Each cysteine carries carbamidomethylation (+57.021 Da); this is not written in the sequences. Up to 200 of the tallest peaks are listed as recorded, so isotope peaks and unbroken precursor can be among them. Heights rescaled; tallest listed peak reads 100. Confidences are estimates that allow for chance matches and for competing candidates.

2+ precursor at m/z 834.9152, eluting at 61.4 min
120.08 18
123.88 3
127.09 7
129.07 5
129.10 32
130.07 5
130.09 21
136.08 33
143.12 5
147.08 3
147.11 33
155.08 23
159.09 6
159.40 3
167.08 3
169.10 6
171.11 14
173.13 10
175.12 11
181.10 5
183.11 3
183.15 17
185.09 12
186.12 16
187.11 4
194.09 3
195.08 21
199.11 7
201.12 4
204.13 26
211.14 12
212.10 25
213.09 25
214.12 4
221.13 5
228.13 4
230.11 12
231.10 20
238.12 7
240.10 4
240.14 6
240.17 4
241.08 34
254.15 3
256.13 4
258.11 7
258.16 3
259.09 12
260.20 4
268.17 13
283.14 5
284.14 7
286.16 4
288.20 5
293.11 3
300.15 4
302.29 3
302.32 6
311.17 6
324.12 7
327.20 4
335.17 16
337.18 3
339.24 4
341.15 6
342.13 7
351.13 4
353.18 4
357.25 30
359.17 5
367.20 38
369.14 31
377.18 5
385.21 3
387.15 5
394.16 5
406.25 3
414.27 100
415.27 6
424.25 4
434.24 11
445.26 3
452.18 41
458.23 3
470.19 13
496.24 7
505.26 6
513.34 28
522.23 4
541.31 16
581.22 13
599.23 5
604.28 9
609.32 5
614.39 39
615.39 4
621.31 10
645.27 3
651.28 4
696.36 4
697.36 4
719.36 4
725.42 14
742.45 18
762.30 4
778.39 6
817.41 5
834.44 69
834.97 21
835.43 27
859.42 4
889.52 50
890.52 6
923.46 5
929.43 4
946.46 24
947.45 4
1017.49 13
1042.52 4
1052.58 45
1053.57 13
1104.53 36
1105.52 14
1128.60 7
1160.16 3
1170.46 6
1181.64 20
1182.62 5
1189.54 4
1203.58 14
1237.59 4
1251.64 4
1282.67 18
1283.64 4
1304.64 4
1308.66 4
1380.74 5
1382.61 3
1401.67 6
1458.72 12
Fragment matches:
| m/z | ion |
|---|---|
| 147.11 | y1 |
| 260.20 | y2 |
| 357.25 | y3 |
| 414.27 | y4 |
| 513.34 | y5 |
| 614.39 | y6 |
| 742.45 | y7 |
| 889.52 | y8 |
| 445.26 | y8^2 |
| 1052.58 | y9 |
| 1181.64 | y10 |
| 1282.67 | y11 |
| 259.09 | b2 |
| 387.15 | b3 |
| 129.10 | y1-18 |
| 130.09 | y1-17 |
| 339.24 | y3-18 |
| 725.42 | y7-17 |
| 241.08 | b2-18 |
| 369.14 | b3-18 |
| 470.19 | b4-18 |
| 599.23 | b5-18 |
| 762.30 | b6-18 |
| 231.10 | a2 |
| 127.09 | GP-28 internal |
| 155.08 | GP internal |
| 173.13 | TV-28 internal |
| 183.11 | TV-18 internal |
| 201.12 | TV internal |
| 212.10 | QT-18 internal |
| 230.11 | QT internal |
| 254.15 | VGP internal |
| 258.11 | EQ internal |
| 293.11 | EY internal |
| 377.18 | FQT internal |
| 120.08 | imm(F) |
| 136.08 | imm(Y) |
| 415.27 | y4 isotope |
| 615.39 | y6 isotope |
| 890.52 | y8 isotope |
Ranking:
1. EEQTEYFQTVGPLK [0.90]
Molecular formula: C75H113N17O26
Calculated monoisotopic mass: 1667.8043 Da
Mass error: +6.9 ppm
Bonds covered: 12 of 13
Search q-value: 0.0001
Observed mass: 1667.816 Da
Order taken from the database: none
Probable second peptide in the scan: LPGPTVSASYSLEYGK, charge 2, m/z 834.93; its peaks: y2 204.13, b2 211.14, b3 268.17, y3 367.20, y4 496.24, y5 609.32, y6 696.36, y7 859.42, y8 946.46, y9 1017.49, y10 1104.53, y12 1304.64, y14 1458.72

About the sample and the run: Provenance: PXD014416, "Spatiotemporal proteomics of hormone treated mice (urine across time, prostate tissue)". Source species: Mus musculus. Conditions of this sample: material: prostate; treatment: untreated; time: 8 weeks. The digesting enzyme was trypsin. Fragmentation by HCD; spectra measured on Q Exactive.